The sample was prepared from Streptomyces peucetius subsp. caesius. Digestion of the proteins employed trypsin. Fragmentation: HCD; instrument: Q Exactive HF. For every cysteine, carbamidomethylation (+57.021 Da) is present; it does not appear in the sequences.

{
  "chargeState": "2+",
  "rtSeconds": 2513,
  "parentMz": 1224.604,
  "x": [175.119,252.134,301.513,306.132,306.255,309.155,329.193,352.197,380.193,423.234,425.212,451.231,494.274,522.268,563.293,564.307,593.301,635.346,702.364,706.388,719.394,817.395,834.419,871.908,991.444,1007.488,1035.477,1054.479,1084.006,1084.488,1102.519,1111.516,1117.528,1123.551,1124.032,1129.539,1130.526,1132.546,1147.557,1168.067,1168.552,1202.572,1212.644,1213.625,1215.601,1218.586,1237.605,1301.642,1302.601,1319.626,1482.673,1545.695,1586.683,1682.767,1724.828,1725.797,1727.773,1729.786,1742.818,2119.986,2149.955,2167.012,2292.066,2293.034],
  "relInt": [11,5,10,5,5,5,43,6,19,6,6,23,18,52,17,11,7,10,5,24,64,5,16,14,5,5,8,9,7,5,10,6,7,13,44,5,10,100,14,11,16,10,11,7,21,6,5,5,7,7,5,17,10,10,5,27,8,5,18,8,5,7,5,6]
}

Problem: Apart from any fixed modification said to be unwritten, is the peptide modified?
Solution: Nope.

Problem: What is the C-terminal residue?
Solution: It is arginine (R).

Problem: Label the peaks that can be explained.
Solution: y22++ = 1132.546, y6+ = 719.394, y22-NH3++ = 1124.032, y3+ = 329.193, y15-NH3+ = 1725.797, b9+ = 706.388, int(PPGGAA) = 451.231, parent-H2O++ = 1215.601, int(PPGGA) = 380.193, y15+ = 1742.818, y7+ = 834.419, y15++ = 871.908, y10+ = 1147.557, y22-H2O++ = 1123.551, b7+ = 564.307, y1+ = 175.119, y23++ = 1168.067, b8+ = 635.346, y10-NH3+ = 1130.526, y20++ = 1035.477, b21+ = 2119.986, y12-NH3+ = 1302.601, y12+ = 1319.626, y21+ = 2167.012, y21++ = 1084.006, int(PGGAAA) = 425.212, y11+ = 1218.586, b14+ = 1301.642, y15-H2O+ = 1724.828, y7-NH3+ = 817.395, y13+ = 1482.673, y21-NH3+ = 2149.955, b18+ = 1729.786, int(PPG) = 252.134, y10-H2O+ = 1129.539, int(PPGG) = 309.155, y6-NH3+ = 702.364

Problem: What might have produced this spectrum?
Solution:
1. IAPPGGAAAPYYTAPSEDFSRPGR - very strong, 99%

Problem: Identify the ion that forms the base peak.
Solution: The peak at m/z 1132.546 belongs to y22++, i.e. the last 22 residues (PPGGAAAPYYTAPSEDFSRPGR), charge 2+.

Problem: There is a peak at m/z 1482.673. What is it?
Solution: The peak at m/z 1482.673 is the ion y13+, which here means the last 13 residues (YTAPSEDFSRPGR), charge 1+.

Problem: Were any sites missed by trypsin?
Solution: No missed cleavages.